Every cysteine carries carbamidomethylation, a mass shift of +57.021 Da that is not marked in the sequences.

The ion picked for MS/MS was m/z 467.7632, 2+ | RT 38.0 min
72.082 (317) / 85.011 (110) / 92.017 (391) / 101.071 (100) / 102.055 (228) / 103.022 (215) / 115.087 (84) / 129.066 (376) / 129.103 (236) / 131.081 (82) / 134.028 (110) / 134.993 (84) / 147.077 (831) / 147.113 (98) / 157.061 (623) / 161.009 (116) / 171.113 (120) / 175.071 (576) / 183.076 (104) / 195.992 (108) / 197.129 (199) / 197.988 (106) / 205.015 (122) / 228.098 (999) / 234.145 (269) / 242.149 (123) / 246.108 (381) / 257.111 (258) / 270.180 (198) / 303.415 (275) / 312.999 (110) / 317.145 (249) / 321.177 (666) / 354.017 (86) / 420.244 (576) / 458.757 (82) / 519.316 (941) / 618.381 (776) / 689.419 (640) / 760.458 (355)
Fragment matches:
| m/z | ion |
|---|---|
| 147.113 | y1 +K |
| 234.145 | y2 +S |
| 321.177 | y3 +S |
| 420.244 | y4 +V |
| 519.316 | y5 +V |
| 618.381 | y6 +V |
| 689.419 | y7 +A |
| 760.458 | y8 +A |
| 175.071 | b2 +SS |
| 246.108 | b3 +A |
| 317.145 | b4 +A |
| 129.103 | y1-H2O |
| 157.061 | b2-H2O |
| 228.098 | b3-H2O |
| 147.077 | a2 |
| 458.757 | prec-H2O++ |
| 171.113 | internal AV |
| 242.149 | internal AAV |
| 270.180 | internal AVV |
| 72.082 | imm. V |
Proposed peptide: SSAAVVVSSK - 0.99
Mods: none; Molecular formula: C39H71N11O15; Precursor error: -1.4 ppm; Share of listed intensity explained: 74%; Bonds covered: 8 of 9; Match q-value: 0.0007; Protein: Cytokine-like nuclear factor N-PAC (Dvir\GJ17926, A0A0Q9W7W0); Residues: 202-211; Order not shown by the fragments: none

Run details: The sample comes from Drosophila virilis. Experimental condition: treatment: FLAG pull-down of MSL2vir-FLAG; extract: anti-FLAG affinity purification, on-bead tryptic digest. enzyme=trypsin. Instrument and fragmentation method: Q Exactive HF, HCD.